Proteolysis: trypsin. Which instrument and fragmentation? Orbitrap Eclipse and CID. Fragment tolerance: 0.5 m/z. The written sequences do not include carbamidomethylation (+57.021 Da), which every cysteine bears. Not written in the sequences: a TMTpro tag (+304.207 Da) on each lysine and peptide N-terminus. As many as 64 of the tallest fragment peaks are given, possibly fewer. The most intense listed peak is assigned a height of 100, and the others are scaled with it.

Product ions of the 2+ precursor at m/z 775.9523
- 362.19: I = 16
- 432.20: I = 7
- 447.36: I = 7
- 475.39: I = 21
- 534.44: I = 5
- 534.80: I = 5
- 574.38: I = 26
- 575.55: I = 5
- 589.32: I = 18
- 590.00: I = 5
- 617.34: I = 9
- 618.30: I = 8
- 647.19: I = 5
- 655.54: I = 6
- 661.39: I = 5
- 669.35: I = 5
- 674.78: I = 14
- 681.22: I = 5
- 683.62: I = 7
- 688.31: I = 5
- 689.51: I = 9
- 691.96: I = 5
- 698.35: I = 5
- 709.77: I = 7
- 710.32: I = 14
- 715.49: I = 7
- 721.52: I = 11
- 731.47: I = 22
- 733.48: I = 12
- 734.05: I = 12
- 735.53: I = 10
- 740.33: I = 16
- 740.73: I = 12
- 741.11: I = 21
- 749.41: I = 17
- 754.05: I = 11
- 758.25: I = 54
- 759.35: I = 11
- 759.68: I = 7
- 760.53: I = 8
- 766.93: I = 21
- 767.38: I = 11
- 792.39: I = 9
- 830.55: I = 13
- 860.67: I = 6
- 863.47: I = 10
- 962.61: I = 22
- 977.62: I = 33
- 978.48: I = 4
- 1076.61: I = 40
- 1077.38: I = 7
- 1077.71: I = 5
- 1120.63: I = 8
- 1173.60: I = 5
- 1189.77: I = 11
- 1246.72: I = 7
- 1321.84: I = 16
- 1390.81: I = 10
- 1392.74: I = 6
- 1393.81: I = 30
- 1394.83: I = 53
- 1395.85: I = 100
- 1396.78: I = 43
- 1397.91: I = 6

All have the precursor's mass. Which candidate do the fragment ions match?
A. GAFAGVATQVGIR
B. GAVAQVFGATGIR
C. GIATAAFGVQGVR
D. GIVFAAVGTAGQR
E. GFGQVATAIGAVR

D. Matched fragment ions of the b and y series: 2 for A, 7 for B, 5 for C, 15 for D and 3 for E.

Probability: 99%
What each peak is:
589.32	y6
688.31	y7
830.55	y9
977.62	y10
1076.61	y11
1189.77	y12
362.19	b1
475.39	b2
574.38	b3
721.52	b4
792.39	b5
863.47	b6
962.61	b7
1120.63	b9
447.36	a2
766.93	precursor-H2O²⁺
575.55	b3 13C
978.48	y10 13C